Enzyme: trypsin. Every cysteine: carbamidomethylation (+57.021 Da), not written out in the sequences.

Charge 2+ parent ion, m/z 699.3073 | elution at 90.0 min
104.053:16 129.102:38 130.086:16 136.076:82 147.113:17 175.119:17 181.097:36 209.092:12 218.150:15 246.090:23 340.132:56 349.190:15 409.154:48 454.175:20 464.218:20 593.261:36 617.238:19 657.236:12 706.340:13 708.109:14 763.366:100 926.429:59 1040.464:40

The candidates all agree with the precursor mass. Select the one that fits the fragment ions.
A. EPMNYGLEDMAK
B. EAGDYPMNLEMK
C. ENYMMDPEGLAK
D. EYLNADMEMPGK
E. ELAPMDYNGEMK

Best fit: A
Matched b and y ions per candidate: 9 for A, 1 for B, 2 for C, 1 for D and 2 for E.

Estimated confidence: 0.99
Annotation: 104.053 immonium M, 129.102 y1-18, 130.086 y1-17, 136.076 immonium Y, 147.113 y1, 209.092 b2-18, 218.150 y2, 246.090 internal-MN, 340.132 b3-18, 349.190 y3, 409.154 internal-MNY, 454.175 b4-18, 464.218 y4, 593.261 y5, 617.238 b5-18, 706.340 y6, 763.366 y7, 926.429 y8, 1040.464 y9